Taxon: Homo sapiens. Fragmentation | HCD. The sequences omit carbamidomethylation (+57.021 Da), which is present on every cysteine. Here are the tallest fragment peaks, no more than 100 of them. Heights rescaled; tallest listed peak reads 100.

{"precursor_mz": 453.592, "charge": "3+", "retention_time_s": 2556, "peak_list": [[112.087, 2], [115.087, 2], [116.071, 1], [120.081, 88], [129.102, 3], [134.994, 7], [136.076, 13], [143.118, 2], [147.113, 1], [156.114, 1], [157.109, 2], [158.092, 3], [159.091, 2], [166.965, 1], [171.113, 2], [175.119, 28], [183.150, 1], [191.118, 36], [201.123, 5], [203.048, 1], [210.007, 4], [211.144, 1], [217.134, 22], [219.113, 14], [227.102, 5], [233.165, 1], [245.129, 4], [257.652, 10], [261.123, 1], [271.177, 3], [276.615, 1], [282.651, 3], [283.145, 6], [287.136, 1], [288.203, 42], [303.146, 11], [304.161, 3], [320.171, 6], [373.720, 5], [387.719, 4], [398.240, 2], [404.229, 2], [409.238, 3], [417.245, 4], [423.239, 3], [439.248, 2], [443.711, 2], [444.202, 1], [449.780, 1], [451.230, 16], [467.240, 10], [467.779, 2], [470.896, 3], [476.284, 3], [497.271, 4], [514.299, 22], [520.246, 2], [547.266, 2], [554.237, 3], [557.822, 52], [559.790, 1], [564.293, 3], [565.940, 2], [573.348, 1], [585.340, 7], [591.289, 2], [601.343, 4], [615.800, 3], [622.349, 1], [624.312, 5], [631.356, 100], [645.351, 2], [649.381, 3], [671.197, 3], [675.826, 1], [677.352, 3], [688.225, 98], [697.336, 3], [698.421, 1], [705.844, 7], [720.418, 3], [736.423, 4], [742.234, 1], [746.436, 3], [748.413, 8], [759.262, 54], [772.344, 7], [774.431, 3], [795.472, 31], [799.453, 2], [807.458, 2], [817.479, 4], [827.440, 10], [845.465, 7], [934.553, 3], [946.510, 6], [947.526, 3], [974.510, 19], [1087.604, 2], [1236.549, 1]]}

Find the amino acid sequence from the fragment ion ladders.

The precursor ion (m/z 453.592, charge 3+) has a neutral mass of 1357.754 Da.

y series from the C-terminal end, starting value H2O + H+ (19.018):
y1 175.119: +156.101 = R
y2 288.203: +113.084 = L/I
y3 417.245: +129.042 = E
y4 514.299: +97.054 = P
y5 585.340: +71.041 = A
y6 698.421: +113.081 = L/I
y7 795.472: +97.051 = P
Beyond the last y ion, up to the whole peptide (MH+): 563.29 = an unassigned stretch

b ladder as read from the N-terminus, with a proton (1.007) as the base:
b2 245.129: +244.122 = tentatively F + P, or L/I + M, order unknown
b4 564.293: +319.164 = tentatively R + Y, order unknown
b6 774.431: +210.138 = tentatively L/I + P, order unknown
b7 845.465: +71.034 = A

Result: <gap 244.122><gap 319.164>PLAPELR, incomplete where a mass is shown. Each L may be isoleucine.

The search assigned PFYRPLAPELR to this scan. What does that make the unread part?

PF accounts for the 244.122 gap (calc. 244.121).
YR accounts for the 319.164 gap (calc. 319.164).
Its calculated mass is 1357.751 Da, and the precursor gives 1357.754.

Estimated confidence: 99%
Peak labels:
m/z 112.087: Imm-R-NH3
m/z 120.081: Imm-F
m/z 136.076: Imm-Y
m/z 157.109: y1-H2O
m/z 158.092: y1-NH3
m/z 175.119: y1
m/z 183.150: int PL-CO
m/z 211.144: int PL
m/z 217.134: a2
m/z 227.102: int PE
m/z 245.129: b2
m/z 257.652: y4++
m/z 271.177: y2-NH3
m/z 282.651: b4++
m/z 288.203: y2
m/z 320.171: int YR
m/z 387.719: b6++
m/z 398.240: y7++
m/z 417.245: y3
m/z 423.239: b7++
m/z 467.240: int FYR
m/z 467.779: y8-NH3++
m/z 497.271: y4-NH3
m/z 514.299: y4
m/z 547.266: b4-NH3
m/z 557.822: y9++
m/z 564.293: b4
m/z 585.340: y5
m/z 622.349: y10-H2O++
m/z 631.356: y10++
m/z 698.421: y6
m/z 746.436: a6
m/z 774.431: b6
m/z 795.472: y7
m/z 845.465: b7
m/z 934.553: y8-NH3